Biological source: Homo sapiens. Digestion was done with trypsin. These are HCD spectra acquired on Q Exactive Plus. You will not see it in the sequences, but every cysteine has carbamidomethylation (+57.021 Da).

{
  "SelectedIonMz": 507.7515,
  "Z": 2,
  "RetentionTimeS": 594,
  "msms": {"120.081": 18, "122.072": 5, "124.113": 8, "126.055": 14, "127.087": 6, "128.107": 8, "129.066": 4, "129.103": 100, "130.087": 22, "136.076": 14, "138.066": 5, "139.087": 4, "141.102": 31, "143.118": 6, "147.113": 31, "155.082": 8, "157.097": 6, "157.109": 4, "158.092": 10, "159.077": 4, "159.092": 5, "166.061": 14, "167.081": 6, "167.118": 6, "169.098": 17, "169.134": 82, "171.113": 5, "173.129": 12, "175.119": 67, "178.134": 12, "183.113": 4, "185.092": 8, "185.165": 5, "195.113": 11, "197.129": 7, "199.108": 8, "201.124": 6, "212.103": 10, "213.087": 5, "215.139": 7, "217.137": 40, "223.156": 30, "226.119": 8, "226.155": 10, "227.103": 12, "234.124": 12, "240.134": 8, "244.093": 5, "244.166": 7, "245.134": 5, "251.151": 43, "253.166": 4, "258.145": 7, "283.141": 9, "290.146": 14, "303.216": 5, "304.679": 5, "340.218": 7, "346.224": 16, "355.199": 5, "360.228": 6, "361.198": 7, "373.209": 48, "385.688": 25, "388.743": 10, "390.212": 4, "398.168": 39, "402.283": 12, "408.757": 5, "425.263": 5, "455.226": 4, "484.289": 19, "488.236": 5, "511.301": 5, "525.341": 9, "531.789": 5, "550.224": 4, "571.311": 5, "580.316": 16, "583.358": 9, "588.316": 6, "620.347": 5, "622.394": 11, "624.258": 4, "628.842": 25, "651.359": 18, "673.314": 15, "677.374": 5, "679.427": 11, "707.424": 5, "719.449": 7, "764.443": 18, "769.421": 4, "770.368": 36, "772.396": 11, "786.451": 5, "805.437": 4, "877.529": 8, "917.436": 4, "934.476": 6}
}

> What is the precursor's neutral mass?
1013.488 Da, where the mass equals 2 times (m/z − 1.00728).

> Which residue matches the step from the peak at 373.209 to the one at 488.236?
Gap: 115.027 | Match: aspartate (D) | Residue mass: 115.027

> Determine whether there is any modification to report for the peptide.
No modification to report.

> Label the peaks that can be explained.
147.113 is y1+; 373.209 is y3+; 488.236 is y4+; 673.314 is y6+; 770.368 is y7+; 385.688 is y7++; 245.134 is b2+; 129.103 is y1-H2O+; 130.087 is y1-NH3+; 258.145 is y2-H2O+; 355.199 is y3-H2O+; 217.137 is a2+

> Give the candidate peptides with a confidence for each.
LMPGQDPEK
P(correct): 99%
Alternative assignments: none
Likely also present: RPEKPVPPPPPIAK [z=3] - 511.301 is b4+; 525.341 is y5+; 622.394 is y6+; 707.424 is b6+; 719.449 is y7+